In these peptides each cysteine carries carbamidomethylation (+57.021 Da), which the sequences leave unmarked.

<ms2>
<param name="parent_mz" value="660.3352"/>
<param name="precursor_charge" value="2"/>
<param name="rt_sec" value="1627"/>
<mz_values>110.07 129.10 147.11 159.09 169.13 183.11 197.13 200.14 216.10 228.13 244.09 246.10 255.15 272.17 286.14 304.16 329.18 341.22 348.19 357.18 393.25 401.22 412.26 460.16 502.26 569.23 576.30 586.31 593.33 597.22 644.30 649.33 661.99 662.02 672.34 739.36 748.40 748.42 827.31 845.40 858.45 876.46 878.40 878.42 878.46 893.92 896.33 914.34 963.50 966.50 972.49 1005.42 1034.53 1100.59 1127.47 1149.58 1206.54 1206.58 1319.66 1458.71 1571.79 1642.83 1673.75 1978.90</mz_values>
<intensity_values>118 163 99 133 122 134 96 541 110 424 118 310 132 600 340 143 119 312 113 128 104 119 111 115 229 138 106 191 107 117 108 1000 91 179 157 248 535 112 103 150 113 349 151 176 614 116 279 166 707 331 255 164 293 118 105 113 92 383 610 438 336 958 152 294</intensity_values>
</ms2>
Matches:
- IGDASQVFTEPR (prob. 99%)
Modified residues: none | Calculated mass: 1318.6517 Da | Share of listed intensity explained: 37% | Cleavages seen: 9 of 11 | Protein match: Heat shock 70 kDa protein 4L, variant 3 (HSPA4L_1, A0A6A5DBP8) | Location: 483-494 | Taxon: Schistosoma haematobium | Observed mass: 1318.656 Da | Stretches of unproven order: G2-D3, P11-R12
Ions assigned:
- internal GDA, 244.09
- y_2-NH3, 255.15
- y_2, 272.17
- b_3, 286.14
- a_4, 329.18
- b_4, 357.18
- y_3, 401.22
- y_4, 502.26
- y_5, 649.33
- y_6, 748.40
- y_7-H2O, 858.45
- y_7, 876.46
- y_8, 963.50
- y_9, 1034.53
- y_11, 1206.58
- p, 1319.66

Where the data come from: The analysed material came from Schistosoma haematobium. First in-depth proteomic characterisation of Schistosoma haematobium extracts that interact with the host: adult excretory/secretory products, adult tegument, egg excretory/secretory products and soluble egg antigens. Adult ES, tegument and egg ES were fractionated by OFFGEL electrophoresis into 24 fractions per replicate, while soluble egg antigen samples were digested in solution; numbers of replicates differ between extracts. Experimental condition: strain: Egyptian strain. For digestion, trypsin was used. Instrument of acquisition: TripleTOF 5600.